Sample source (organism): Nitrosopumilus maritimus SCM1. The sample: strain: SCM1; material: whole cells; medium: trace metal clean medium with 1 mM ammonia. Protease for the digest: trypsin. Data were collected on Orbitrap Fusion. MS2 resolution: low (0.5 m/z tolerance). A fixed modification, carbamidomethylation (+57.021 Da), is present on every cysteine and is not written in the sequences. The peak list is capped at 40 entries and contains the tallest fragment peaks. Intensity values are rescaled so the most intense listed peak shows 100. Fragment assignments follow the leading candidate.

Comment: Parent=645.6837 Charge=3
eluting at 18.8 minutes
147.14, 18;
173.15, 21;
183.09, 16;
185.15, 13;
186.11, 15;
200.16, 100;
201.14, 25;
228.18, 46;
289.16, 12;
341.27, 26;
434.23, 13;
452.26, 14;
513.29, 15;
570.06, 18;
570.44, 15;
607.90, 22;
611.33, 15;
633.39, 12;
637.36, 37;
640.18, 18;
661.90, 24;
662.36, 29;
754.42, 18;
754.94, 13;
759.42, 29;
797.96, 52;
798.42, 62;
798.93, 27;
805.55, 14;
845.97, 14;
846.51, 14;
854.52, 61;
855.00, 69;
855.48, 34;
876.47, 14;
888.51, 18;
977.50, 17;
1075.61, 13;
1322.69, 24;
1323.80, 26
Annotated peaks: 200.16: a2 or y2-H2O, 854.52: y16++, 797.96: y15++, 228.18: b2, 759.42: y7, 341.27: b3, 1322.69: y12, 661.90: y12++, 607.90: y17+++, 147.14: y1, 754.42: y14++, 888.51: y8, 570.06: y16+++, 513.29: y9++, 805.55: b8-H2O, 289.16: y3
Rank 1: NLLSGKPISHELQNDAAK
Estimated confidence: 0.99
Modifications: none; Precursor mass error: +3.7 ppm; Cleavages seen: 10 of 17; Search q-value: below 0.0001; From protein: Uncharacterized protein (Nmar_1475, A9A4R7); Species: Nitrosopumilus maritimus; Order taken from the database: G5-K6, P7-S9, L12-D15